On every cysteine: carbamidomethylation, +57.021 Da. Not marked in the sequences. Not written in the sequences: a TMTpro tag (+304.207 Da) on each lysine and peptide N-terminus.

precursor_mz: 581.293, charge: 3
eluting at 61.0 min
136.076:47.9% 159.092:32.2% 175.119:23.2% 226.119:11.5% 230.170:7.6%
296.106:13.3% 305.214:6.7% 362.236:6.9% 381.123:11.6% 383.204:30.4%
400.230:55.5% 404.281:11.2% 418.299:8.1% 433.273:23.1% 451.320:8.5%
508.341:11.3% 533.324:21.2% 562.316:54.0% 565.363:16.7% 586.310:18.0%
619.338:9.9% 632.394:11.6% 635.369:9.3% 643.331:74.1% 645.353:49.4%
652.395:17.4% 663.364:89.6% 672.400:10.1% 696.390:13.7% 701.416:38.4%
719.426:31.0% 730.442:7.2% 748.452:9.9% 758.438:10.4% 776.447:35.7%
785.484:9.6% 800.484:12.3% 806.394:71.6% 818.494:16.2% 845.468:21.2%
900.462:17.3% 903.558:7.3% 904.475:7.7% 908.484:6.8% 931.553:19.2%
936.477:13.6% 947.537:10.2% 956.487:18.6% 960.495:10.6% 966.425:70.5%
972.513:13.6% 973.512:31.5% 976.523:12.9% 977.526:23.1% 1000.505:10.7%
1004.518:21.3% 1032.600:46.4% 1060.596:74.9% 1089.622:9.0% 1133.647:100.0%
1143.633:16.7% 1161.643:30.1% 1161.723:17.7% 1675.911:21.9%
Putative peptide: GAETLCYGWPQR
ID confidence: 0.99
Monoisotopic mass: 1740.8578 Da | Share of listed intensity explained: 48% | Bond coverage: 10 of 11 | Taxon: Rattus norvegicus | Precursor neutral mass: 1740.857 Da | Order not fixed by the main ion series: P10-Q11
Ion assignments:
136.076:47.9%[Imm-Y] 159.092:32.2%[Imm-W] 175.119:23.2%[y1+] 226.119:11.5%[int. PQ] 230.170:7.6%[?]
296.106:13.3%[?] 305.214:6.7%[intact tag] 362.236:6.9%[b1+] 381.123:11.6%[int. CYG] 383.204:30.4%[y3-NH3+]
400.230:55.5%[y3+] 404.281:11.2%[?] 418.299:8.1%[?] 433.273:23.1%[b2+] 451.320:8.5%[?]
508.341:11.3%[?] 533.324:21.2%[?] 562.316:54.0%[b3+] 565.363:16.7%[?] 586.310:18.0%[y4+]
619.338:9.9%[?] 632.394:11.6%[?] 635.369:9.3%[a4+] 643.331:74.1%[y5+] 645.353:49.4%[b4-H2O+]
652.395:17.4%[?] 663.364:89.6%[b4+] 672.400:10.1%[?] 696.390:13.7%[?] 701.416:38.4%[?]
719.426:31.0%[?] 730.442:7.2%[?] 748.452:9.9%[a5+] 758.438:10.4%[b5-H2O+] 776.447:35.7%[b5+]
785.484:9.6%[?] 800.484:12.3%[?] 806.394:71.6%[y6+] 818.494:16.2%[?] 845.468:21.2%[?]
900.462:17.3%[?] 903.558:7.3%[?] 904.475:7.7%[?] 908.484:6.8%[a6+] 931.553:19.2%[?]
936.477:13.6%[b6+] 947.537:10.2%[?] 956.487:18.6%[?] 960.495:10.6%[?] 966.425:70.5%[y7+]
972.513:13.6%[?] 973.512:31.5%[?] 976.523:12.9%[?] 977.526:23.1%[?] 1000.505:10.7%[?]
1004.518:21.3%[?] 1032.600:46.4%[?] 1060.596:74.9%[?] 1089.622:9.0%[?] 1133.647:100.0%[?]
1143.633:16.7%[?] 1161.643:30.1%[?] 1161.723:17.7%[?] 1675.911:21.9%[?]
Apparently also in the isolation window: IDVSVEAASGGK [z=3] - y1+ (451.320) | y2+ (508.341) | b2+ (533.324) | y3+ (565.363) | b3+ (632.394) | y4+ (652.395) | b4+ (719.426) | b5+ (818.494) | b6+ (947.537)

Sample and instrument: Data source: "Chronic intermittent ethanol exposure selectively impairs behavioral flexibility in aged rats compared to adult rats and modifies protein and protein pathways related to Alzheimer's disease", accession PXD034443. organism=Rattus norvegicus. Sample conditions: material: hippocampus; time: aged (70 weeks old at start); tmt mix: ethanol gavage and water gavage rats; fraction: 2. Enzyme used for proteolysis: trypsin. Instrument of acquisition: Q Exactive HF.